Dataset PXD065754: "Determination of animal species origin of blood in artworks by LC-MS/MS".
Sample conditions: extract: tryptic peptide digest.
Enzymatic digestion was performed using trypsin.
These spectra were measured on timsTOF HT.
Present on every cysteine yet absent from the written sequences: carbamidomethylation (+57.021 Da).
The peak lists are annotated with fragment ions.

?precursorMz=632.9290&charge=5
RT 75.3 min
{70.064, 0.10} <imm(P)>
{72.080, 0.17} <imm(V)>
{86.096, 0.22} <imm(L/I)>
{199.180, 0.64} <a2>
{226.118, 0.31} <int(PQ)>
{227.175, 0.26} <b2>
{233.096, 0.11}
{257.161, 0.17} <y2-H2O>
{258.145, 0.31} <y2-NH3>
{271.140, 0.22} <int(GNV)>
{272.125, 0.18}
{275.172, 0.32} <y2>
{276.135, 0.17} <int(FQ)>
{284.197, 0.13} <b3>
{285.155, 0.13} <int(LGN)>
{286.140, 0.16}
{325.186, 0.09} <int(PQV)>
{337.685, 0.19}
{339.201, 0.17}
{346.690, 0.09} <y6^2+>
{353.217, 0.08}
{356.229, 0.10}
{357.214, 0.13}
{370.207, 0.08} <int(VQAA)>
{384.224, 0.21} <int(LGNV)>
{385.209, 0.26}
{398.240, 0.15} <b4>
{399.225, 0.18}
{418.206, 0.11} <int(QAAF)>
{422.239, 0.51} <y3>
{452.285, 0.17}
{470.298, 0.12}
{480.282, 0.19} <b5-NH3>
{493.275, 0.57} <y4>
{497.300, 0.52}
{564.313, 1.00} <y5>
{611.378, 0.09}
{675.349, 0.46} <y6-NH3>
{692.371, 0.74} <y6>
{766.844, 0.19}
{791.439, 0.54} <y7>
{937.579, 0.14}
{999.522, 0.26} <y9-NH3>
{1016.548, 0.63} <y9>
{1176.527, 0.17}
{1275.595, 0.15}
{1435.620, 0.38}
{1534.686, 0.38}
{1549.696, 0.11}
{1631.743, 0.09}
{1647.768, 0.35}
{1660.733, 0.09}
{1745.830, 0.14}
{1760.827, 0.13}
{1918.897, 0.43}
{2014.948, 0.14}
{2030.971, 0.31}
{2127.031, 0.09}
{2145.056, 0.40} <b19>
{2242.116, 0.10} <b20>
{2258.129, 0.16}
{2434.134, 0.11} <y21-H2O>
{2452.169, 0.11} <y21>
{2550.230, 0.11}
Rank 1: LLGNVLVCVLAHHFGHDFN[Deamidated]PQVQAAFQK, probability 40%; or LLGNVLVCVLAHHFGHDFNPQVQAAFQK via the M+1 peak, probability 20%; or LLGN[Deamidated]VLVCVLAHHFGHDFNPQVQAAFQK, probability 10%